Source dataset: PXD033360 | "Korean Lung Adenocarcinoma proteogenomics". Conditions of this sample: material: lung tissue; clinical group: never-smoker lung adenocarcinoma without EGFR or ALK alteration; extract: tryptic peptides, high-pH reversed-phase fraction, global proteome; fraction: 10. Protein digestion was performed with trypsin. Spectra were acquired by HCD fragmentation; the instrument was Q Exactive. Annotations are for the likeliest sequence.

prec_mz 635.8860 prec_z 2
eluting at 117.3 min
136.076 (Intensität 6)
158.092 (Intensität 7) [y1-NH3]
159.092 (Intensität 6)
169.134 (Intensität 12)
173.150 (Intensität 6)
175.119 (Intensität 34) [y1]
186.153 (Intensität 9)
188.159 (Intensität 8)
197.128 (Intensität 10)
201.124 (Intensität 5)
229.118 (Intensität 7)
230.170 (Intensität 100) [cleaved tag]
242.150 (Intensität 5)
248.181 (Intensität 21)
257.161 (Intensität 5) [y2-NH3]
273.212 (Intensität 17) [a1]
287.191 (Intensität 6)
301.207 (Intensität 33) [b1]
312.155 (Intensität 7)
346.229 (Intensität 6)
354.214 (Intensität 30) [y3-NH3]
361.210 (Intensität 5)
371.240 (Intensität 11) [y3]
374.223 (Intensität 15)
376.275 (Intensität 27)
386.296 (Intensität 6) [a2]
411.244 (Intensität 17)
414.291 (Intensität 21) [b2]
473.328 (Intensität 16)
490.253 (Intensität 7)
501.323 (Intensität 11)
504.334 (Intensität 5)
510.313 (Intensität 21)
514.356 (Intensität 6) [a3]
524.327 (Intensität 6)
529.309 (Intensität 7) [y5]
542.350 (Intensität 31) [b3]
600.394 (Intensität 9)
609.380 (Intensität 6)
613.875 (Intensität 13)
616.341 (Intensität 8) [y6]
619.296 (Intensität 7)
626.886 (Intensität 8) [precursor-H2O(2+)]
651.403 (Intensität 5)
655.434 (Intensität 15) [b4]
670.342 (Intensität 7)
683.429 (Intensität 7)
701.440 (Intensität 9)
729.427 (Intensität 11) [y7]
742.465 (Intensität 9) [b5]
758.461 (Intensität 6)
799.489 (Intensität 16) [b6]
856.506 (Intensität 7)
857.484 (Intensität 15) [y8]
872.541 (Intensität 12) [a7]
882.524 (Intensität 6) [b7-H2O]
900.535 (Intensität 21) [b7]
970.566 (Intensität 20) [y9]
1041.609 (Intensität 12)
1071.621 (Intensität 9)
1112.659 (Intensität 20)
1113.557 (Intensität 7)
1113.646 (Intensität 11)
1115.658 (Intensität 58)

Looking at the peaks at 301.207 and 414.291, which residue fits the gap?
With a residue mass of 113.084, leucine or isoleucine (L/I) matches the gap of 113.084.

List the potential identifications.
[TMT6plex]-ALQLSGTPVR (99%)

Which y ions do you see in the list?
y1, y3, y5, y6, y7, y8 and y9.